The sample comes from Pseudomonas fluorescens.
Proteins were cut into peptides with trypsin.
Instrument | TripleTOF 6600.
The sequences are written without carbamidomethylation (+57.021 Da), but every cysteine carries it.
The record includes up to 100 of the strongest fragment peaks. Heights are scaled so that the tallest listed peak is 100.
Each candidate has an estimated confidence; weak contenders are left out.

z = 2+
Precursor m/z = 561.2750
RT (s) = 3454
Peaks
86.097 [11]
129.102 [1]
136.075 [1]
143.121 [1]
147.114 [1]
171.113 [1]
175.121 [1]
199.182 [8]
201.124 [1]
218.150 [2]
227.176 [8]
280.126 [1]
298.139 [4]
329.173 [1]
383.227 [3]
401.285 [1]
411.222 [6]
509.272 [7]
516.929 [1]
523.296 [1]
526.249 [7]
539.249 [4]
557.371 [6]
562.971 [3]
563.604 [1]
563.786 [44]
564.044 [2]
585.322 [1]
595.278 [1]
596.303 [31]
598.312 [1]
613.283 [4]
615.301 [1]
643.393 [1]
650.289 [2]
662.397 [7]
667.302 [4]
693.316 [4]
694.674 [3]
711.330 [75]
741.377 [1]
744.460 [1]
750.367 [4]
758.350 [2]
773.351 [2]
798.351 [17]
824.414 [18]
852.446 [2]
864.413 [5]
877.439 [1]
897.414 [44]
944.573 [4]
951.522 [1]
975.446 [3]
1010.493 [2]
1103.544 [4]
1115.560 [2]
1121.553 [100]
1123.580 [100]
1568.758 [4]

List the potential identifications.
1) (pyro)-QSVLDSYQAK (confidence 0.99)

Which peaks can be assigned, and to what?
* 1121.55 = precursor
* 711.33 = y6
* 596.30 = y5
* 824.41 = y7
* 86.10 = imm L/I
* 526.25 = b5
* 509.27 = y4
* 411.22 = b4
* 693.32 = y6-H2O
* 613.28 = b6
* 298.14 = b3
* 383.23 = a4
* 975.45 = b9
* 218.15 = y2
* 280.13 = b3-H2O
* 147.11 = y1
* 201.12 = y2-NH3
* 136.08 = imm Y
* 595.28 = b6-H2O
* 129.10 = y1-H2O

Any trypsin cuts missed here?
Missed cleavages: none.

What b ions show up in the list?
b3, b4, b5, b6 and b9.

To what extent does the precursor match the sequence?
The computed m/z is 561.2773; the error is therefore -4.1 ppm.